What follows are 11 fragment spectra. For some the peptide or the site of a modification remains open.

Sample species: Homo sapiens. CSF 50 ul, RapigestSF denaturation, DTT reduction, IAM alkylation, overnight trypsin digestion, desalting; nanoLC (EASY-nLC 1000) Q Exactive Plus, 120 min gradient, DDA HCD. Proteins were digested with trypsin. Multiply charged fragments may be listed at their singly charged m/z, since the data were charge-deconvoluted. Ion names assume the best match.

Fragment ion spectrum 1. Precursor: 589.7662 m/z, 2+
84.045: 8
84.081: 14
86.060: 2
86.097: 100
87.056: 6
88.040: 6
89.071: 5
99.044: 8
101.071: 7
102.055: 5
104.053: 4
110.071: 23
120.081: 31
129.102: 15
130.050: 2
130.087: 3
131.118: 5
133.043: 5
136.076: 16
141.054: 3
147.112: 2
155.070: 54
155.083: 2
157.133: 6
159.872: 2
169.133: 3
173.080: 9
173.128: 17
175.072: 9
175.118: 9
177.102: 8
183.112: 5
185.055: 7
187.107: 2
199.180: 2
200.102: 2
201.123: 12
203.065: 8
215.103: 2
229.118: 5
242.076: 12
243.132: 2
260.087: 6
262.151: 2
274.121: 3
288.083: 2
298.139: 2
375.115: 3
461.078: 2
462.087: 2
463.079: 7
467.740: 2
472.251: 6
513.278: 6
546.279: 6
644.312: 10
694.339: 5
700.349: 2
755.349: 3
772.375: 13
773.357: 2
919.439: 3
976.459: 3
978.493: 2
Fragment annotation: [(175.118, "y1 +R"), (513.278, "y4 +N[Ammonia-loss]QL"), (644.312, "y5 +M"), (772.375, "y6 +Q"), (919.439, "y7 +F"), (976.459, "y8 +G"), (203.065, "b2 +DS"), (260.087, "b3 +G"), (755.349, "y6-NH3"), (185.055, "b2-H2O"), (242.076, "b3-H2O"), (88.040, "a1"), (175.072, "a2"), (84.045, "immonium Q-NH3"), (86.097, "immonium L/I"), (101.071, "immonium Q"), (104.053, "immonium M"), (120.081, "immonium F")]
Match: DSGFQMN[Ammonia-loss]QLR
P(correct): 0.60
Also possible: DSGFQMNQ[Ammonia-loss]LR, 0.15

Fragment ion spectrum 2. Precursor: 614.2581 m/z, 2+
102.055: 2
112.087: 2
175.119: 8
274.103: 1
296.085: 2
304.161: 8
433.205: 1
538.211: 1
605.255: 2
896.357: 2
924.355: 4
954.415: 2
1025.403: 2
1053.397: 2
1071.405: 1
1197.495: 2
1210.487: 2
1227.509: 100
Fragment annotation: [(175.119, "y1 +R"), (304.161, "y2 +E"), (433.205, "y3 +E"), (954.415, "y7"), (274.103, "b3 +SGE"), (538.211, "b5 +LE[Cation:Na]"), (924.355, "b8 +QEE"), (1053.397, "b9 +E"), (896.357, "a8"), (1025.403, "a9"), (605.255, "parent-H2O++"), (1227.509, "parent"), (102.055, "immonium E"), (112.087, "immonium R-NH3")]
Match: SGELEQEEER plus a sodium ion in place of a proton (+21.982 Da), site not determined
P(correct): 0.90
Also possible: nothing close

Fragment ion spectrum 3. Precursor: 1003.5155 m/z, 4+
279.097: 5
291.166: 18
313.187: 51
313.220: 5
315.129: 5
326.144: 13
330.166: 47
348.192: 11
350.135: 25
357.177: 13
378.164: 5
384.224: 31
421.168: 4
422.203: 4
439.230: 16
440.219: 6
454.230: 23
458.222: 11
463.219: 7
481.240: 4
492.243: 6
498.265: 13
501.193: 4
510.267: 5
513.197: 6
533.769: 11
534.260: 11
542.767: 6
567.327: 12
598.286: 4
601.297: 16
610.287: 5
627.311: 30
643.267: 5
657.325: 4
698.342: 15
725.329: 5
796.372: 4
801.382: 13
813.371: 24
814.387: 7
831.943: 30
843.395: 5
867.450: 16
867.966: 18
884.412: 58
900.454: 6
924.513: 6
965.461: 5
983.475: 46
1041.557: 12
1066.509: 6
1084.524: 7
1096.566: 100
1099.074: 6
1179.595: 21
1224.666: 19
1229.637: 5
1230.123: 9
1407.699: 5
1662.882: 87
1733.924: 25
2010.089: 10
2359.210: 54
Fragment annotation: [(291.166, "y3 +GSK"), (454.230, "y4 +Y"), (601.297, "y5 +F"), (801.382, "y7 +AE"), (900.454, "y8 +V"), (1096.566, "y10 +PV"), (1224.666, "y11 +K"), (1662.882, "y15"), (831.943, "y15++"), (1733.924, "y16 +A"), (867.450, "y16++"), (2010.089, "y18 +YL"), (2359.210, "y21 +YDA"), (1229.637, "y22++ +V"), (1407.699, "y26++"), (313.187, "b3 +[Carbamidomethyl]-AIA"), (384.224, "b4 +A"), (498.265, "b5 +N"), (627.311, "b6 +E"), (698.342, "b7 +A"), (813.371, "b8 +D"), (884.412, "b9 +A"), (983.475, "b10 +V"), (1084.524, "b11 +T"), (481.240, "b5-NH3"), (610.287, "b6-NH3"), (965.461, "b10-H2O"), (1066.509, "b11-H2O"), (1179.595, "b12-H2O"), (279.097, "internal-YD"), (315.129, "internal-ANE"), (326.144, "internal-PNN"), (330.166, "internal-TLD"), (348.192, "internal-AYL"), (350.135, "internal-YDA"), (357.177, "internal-ADAV"), (378.164, "internal-VYD"), (439.230, "internal-PNNL"), (463.219, "internal-DAYL"), (513.197, "internal-YDAY"), (567.327, "internal-PNNLK")]
Match: [Carbamidomethyl]-AIAANEADAVTLDAGLVYDAYLAPNNLKPVVAEFYGSK
P(correct): 0.65
Also possible: nothing close

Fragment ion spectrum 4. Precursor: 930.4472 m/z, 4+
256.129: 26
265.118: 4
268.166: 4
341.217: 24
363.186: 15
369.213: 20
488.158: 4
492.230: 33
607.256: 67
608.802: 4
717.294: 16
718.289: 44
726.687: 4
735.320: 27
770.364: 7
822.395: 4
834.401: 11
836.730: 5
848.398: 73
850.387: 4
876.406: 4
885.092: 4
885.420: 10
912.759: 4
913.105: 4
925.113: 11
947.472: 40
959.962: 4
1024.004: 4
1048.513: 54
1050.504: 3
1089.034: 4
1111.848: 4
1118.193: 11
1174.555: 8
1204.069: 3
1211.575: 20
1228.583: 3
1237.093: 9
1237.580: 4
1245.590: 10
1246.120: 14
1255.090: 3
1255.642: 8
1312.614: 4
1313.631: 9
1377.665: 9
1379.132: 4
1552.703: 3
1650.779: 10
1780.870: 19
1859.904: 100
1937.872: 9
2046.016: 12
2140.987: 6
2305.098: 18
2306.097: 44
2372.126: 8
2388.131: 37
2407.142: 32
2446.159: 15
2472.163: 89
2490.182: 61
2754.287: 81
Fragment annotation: [(363.186, "y3 +DTK"), (492.230, "y4 +E"), (607.256, "y5 +N[Deamidated]"), (735.320, "y6 +Q"), (848.398, "y7 +L"), (947.472, "y8 +V"), (1048.513, "y9 +T"), (1211.575, "y10 +Y"), (1312.614, "y11 +T"), (256.129, "b3 +TPG"), (369.213, "b4 +I"), (834.401, "b14++"), (1780.870, "b15 +I"), (2046.016, "b18 +HAG"), (1089.034, "b19++ +M"), (2306.097, "b20 +E"), (2407.142, "b21 +T"), (1204.069, "b21++"), (836.730, "b22+++ +T"), (717.294, "y6-H2O"), (718.289, "y6-NH3"), (2490.182, "b22-H2O"), (1245.590, "b22-H2O++"), (2754.287, "b24-H2O"), (1377.665, "b24-H2O++"), (341.217, "a4"), (265.118, "internal-TY"), (268.166, "internal-PGI"), (488.158, "internal-QN[Deamidated]ED")]
Match: TPGIWLLHC[Carbamidomethyl]HVTDHIHAGMETTYTVLQN[Deamidated]EDTK
P(correct): 0.99
Also possible: nothing close

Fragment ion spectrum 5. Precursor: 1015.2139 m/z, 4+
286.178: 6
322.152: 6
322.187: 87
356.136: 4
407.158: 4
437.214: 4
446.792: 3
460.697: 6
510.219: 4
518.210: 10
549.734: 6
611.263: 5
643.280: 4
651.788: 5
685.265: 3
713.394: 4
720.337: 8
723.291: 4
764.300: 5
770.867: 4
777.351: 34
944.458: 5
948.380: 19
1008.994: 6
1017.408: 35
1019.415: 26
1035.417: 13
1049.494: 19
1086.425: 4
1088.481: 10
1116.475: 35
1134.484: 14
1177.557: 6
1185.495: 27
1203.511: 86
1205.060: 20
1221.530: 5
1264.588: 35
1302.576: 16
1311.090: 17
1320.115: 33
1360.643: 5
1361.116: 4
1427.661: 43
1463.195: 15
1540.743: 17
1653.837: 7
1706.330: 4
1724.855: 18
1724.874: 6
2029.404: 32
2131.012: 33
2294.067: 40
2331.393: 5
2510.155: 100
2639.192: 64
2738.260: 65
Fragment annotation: [(322.187, "y2 +FR"), (437.214, "y3 +D"), (720.337, "y6 +PGE"), (777.351, "y7 +G"), (1049.494, "y10 +GSK"), (1177.557, "y11 +Q"), (1264.588, "y12 +S"), (1427.661, "y13 +Y"), (1540.743, "y14 +L"), (770.867, "y14++"), (1653.837, "y15 +L"), (1724.855, "y16 +A"), (944.458, "y17++ +Y"), (2131.012, "y19 +DQ"), (2294.067, "y20 +Y"), (1205.060, "y21++ +D"), (2510.155, "y22 +T"), (2639.192, "y23 +E"), (1320.115, "y23++"), (2738.260, "y24 +V"), (322.152, "b3 +SPH"), (948.380, "b8"), (1035.417, "b9 +S"), (518.210, "b9++"), (1134.484, "b10 +V"), (1221.530, "b11 +S"), (611.263, "b11++"), (1311.090, "y23-H2O++"), (1360.643, "y24-H2O++"), (1361.116, "y24-NH3++"), (1017.408, "b9-H2O"), (1116.475, "b10-H2O"), (1203.511, "b11-H2O"), (1302.576, "b12-H2O"), (651.788, "b12-H2O++"), (286.178, "internal-VSV"), (356.136, "internal-HW[Dioxidation]"), (407.158, "internal-YDQ")]
Match: SPHW[Dioxidation]GSTYSVSVVETDYDQYALLYSQGSKGPGEDFR
P(correct): 0.80
Also possible: nothing close

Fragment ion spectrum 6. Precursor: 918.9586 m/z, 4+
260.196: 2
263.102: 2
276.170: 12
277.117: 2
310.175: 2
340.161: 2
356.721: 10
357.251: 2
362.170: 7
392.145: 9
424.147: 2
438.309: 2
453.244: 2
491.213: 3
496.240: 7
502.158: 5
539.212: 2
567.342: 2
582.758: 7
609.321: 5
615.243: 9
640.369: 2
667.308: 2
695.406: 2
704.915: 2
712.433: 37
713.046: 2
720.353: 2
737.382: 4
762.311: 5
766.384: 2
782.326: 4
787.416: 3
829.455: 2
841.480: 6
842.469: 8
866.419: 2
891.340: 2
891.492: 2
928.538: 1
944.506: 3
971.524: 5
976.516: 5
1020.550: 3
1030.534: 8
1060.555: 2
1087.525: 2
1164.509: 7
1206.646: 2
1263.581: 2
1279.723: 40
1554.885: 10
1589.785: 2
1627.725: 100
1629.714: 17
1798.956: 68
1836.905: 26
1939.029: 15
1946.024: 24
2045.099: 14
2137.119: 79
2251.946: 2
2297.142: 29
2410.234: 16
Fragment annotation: [(1939.029, "y16"), (2137.119, "y18 +PT"), (713.046, "y18+++"), (2297.142, "y19 +C[Carbamidomethyl]"), (766.384, "y19+++"), (2410.234, "y20 +L"), (782.326, "b8"), (1164.509, "b12"), (582.758, "b12++"), (1263.581, "b13 +V"), (1060.555, "y18-NH3++"), (1836.905, "parent++")]
Match: AGGC[Carbamidomethyl]LHADPDLGVLC[Carbamidomethyl]PTGC[Carbamidomethyl]QLQEALLQQERPIR
P(correct): 0.90
Also possible: nothing close

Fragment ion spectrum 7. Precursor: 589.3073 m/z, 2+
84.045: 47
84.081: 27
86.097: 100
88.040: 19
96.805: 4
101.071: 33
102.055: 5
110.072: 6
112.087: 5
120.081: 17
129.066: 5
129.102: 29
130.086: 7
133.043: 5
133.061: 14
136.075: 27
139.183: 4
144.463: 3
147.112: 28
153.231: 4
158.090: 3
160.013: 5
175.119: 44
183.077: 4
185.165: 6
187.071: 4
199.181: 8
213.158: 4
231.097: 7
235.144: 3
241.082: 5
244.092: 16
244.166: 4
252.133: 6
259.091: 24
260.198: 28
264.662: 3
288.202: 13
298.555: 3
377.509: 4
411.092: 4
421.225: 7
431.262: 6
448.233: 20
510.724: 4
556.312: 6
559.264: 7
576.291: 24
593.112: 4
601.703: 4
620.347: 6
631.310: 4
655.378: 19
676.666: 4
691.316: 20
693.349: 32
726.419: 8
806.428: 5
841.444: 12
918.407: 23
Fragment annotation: [(147.112, "y1 +K"), (260.198, "y2 +I"), (693.349, "y6"), (806.428, "y7 +L"), (259.091, "b2 +EE"), (918.407, "b8"), (129.102, "y1-H2O"), (130.086, "y1-NH3"), (241.082, "b2-H2O"), (102.055, "a1"), (231.097, "a2"), (84.045, "immonium E-H2O"), (84.081, "immonium K-NH3"), (86.097, "immonium L/I"), (101.071, "immonium Q")]
Match: EELLPAQDIK + a sodium ion in place of a proton (+21.982 Da) (site open)
P(correct): 0.90
Also possible: nothing close

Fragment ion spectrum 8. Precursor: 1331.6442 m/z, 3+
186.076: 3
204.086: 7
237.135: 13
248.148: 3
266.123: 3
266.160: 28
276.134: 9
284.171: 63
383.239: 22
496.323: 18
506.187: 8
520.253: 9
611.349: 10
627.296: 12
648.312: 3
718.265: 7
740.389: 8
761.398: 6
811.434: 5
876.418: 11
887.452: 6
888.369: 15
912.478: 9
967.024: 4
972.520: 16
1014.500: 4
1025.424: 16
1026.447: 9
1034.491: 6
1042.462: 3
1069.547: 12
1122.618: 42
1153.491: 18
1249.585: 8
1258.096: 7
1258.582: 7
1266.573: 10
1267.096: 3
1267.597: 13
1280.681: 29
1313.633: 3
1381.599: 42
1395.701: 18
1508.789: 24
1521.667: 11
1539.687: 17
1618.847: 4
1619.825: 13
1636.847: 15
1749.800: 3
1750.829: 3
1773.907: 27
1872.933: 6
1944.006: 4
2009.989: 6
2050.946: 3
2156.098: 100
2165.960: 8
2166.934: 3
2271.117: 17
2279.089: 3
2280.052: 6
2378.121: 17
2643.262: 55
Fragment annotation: [(276.134, "b2 +FQ"), (506.187, "b4 +DD"), (718.265, "b6 +PD"), (888.369, "b8 +GL"), (1025.424, "b9 +H"), (1153.491, "b10 +Q"), (1266.573, "b11 +L"), (1381.599, "b12 +D"), (1539.687, "b14 +GT"), (1749.800, "b16 +PL"), (2050.946, "b19 +TAE"), (2165.960, "b20 +D"), (2378.121, "b22 +IV"), (1258.096, "b23++ +H"), (2643.262, "b24 +K"), (1521.667, "b14-H2O"), (1249.585, "b23-NH3++"), (1313.633, "b24-NH3++"), (520.253, "internal-PDGLH"), (627.296, "internal-PLTAED"), (648.312, "internal-PDGLHQ")]
Match: FQDDPDGLHQLDGTPLTAEDIVHKIAARIYEEN[Deamidated]DR
P(correct): 0.70
Also possible: FQDDPDGLHQLDGTPLTAEDIVHKIAARIYEENDR selected as M+1, 0.20

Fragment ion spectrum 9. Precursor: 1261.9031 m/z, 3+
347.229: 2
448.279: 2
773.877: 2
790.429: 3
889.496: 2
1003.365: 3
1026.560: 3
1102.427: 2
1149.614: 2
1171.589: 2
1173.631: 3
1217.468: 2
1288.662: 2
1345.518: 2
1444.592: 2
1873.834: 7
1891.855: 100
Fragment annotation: [(1891.855, "b17"), (1873.834, "b17-H2O")]
Match: EVTC[Carbamidomethyl]RSKELTPSAQGSC[Carbamidomethyl]M[Oxidation]GDSWEGAPPAAHVSHAR selected as M+1
P(correct): 0.20
Also possible: GMFVFGYDNYM[Oxidation]AHAFPQDELNPIHC[Carbamidomethyl]RGRGPDR, 0.15; EVTC[Carbamidomethyl]RSKELTPSAQ[Deamidated]GSC[Carbamidomethyl]M[Oxidation]GDSWEGAPPAAHVSHAR, 0.10; EVTC[Carbamidomethyl]RSKELTPSAQGSC[Carbamidomethyl]MGDSW[Oxidation]EGAPPAAHVSHAR selected as M+1, 0.10

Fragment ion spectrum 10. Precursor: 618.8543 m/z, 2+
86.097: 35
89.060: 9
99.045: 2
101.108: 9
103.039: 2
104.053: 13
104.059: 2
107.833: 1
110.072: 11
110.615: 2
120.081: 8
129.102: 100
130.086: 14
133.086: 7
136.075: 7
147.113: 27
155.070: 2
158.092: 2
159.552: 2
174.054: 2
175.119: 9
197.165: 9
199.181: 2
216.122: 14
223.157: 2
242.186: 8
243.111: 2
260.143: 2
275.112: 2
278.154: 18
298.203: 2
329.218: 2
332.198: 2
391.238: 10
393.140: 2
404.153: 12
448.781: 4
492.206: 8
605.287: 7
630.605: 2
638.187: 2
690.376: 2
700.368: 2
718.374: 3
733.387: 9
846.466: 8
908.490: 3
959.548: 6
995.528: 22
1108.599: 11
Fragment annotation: [(147.113, "y1 +K"), (278.154, "y2 +M"), (391.238, "y3 +L"), (908.490, "y7"), (995.528, "y8 +S"), (1108.599, "y9 +L"), (242.186, "b2 +KL"), (329.218, "b3 +S"), (733.387, "b6 +SW[Dioxidation]V"), (846.466, "b7 +L"), (959.548, "b8 +L"), (129.102, "y1-H2O"), (130.086, "y1-NH3"), (260.143, "y2-H2O"), (101.108, "a1"), (393.140, "internal-SSW[Dioxidation]"), (492.206, "internal-SSW[Dioxidation]V"), (86.097, "immonium L/I"), (104.053, "immonium M")]
Match: KLSSW[Dioxidation]VLLMK
P(correct): 0.85
Also possible: nothing close

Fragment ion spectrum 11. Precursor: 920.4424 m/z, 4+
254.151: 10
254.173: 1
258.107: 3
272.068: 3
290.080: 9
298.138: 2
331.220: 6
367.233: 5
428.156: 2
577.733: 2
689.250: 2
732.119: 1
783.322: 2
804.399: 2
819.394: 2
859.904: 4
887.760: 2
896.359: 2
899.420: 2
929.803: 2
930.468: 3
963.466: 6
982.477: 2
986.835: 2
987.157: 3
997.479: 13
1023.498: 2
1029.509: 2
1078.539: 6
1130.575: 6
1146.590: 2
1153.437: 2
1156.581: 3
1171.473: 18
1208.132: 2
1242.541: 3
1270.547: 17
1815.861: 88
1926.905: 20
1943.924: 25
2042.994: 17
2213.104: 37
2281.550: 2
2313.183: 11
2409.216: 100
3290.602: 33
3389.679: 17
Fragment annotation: [(331.220, "y2 +RR"), (997.479, "y7"), (859.904, "y14++"), (1815.861, "y15 +P"), (1943.924, "y16 +Q"), (2042.994, "y17 +V"), (1078.539, "y18++ +L"), (2213.104, "y19 +G"), (1156.581, "y20++ +V"), (2409.216, "y21 +P"), (1029.509, "y27+++"), (3290.602, "y29 +GF"), (3389.679, "y30 +V"), (1130.575, "y30+++"), (290.080, "b2 +EC[Carbamidomethyl]"), (1171.473, "b10"), (1270.547, "b11 +V"), (899.420, "y15-H2O++"), (1926.905, "y16-NH3"), (963.466, "y16-H2O++"), (272.068, "b2-H2O"), (428.156, "b4-H2O"), (896.359, "b8-H2O"), (1242.541, "a11"), (254.151, "internal-PVG"), (258.107, "internal-QE"), (367.233, "internal-PVGL")]
Match: EC[Carbamidomethyl]VGFEAVQEVPVGLVQPASATLYDYYNPERR + a sodium ion in place of a proton (+21.982 Da) (site open)
P(correct): 0.40
Also possible: nothing close